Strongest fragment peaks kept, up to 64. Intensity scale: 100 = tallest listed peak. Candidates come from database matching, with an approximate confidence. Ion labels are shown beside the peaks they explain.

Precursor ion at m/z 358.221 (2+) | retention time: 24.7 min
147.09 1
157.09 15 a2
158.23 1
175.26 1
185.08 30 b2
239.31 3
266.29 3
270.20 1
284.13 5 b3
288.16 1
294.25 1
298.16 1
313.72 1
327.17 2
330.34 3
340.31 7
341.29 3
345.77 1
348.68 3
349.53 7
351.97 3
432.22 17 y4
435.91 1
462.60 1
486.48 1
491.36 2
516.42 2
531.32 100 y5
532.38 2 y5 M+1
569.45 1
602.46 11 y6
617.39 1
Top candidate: IAVIDGK
Probability correct: 90%
Mods: none | Calculated mass: 714.4276 Da | Backbone bonds with an ion: 3 of 6

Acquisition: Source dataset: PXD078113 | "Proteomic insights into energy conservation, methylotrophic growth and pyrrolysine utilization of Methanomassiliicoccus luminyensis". The sample is from Methanomassiliicoccus luminyensis B10. Recorded for this sample: strain: B10 (DSM 25720); material: cell pellet; medium: Mpt1 medium with 16.7 mM trimethylamine; setting: anoxic batch culture, H2/CO2 80:20, 37 °C, dark; time: early exponential growth phase; extract: whole-cell protein, SDS-PAGE in-gel digest. The digesting enzyme was trypsin. Instrument: LTQ Orbitrap; fragmentation: CID. Fragment masses are of low resolution, good to about 0.5 m/z.